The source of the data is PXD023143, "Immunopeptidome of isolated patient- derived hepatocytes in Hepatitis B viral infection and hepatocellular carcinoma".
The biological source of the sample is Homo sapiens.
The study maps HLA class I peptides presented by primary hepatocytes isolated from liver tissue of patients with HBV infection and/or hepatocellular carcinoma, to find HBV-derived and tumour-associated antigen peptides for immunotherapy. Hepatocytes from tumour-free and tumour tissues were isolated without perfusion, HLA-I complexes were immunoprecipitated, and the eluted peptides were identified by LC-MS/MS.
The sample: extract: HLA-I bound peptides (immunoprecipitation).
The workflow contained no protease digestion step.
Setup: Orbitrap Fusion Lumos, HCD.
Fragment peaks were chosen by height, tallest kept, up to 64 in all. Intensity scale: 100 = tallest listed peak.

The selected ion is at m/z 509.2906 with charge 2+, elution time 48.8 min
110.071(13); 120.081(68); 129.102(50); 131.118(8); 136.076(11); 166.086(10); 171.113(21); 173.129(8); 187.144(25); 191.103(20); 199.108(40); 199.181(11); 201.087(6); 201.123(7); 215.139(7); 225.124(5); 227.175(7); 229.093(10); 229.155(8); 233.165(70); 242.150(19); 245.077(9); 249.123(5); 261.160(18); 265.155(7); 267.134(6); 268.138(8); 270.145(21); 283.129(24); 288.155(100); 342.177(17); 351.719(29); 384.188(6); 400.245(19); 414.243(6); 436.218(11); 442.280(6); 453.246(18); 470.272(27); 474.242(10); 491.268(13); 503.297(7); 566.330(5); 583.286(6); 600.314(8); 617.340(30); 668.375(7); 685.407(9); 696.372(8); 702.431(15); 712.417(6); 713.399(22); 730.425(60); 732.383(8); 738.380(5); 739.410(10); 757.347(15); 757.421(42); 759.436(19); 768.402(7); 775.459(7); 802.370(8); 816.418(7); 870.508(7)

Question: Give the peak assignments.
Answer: 120.081 (immonium F) | 171.113 (int(PT-CO)) | 191.103 (y2) | 199.108 (int(PT)) | 229.093 (int(NN)) | 233.165 (a2) | 261.160 (b2) | 270.145 (y3-H2O) | 288.155 (y3) | 342.177 (int(NNL)) | 414.243 (b7++) | 470.272 (int(LKNN)) | 503.297 (b4) | 600.314 (b5-NH3) | 617.340 (b5) | 702.431 (a6) | 712.417 (b6-H2O) | 713.399 (b6-NH3) | 730.425 (b6) | 739.410 (y7-H2O) | 757.421 (y7) | 870.508 (y8)

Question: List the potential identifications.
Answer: FLKNNLPTA
Chance of being right: 99%
Other contenders: none found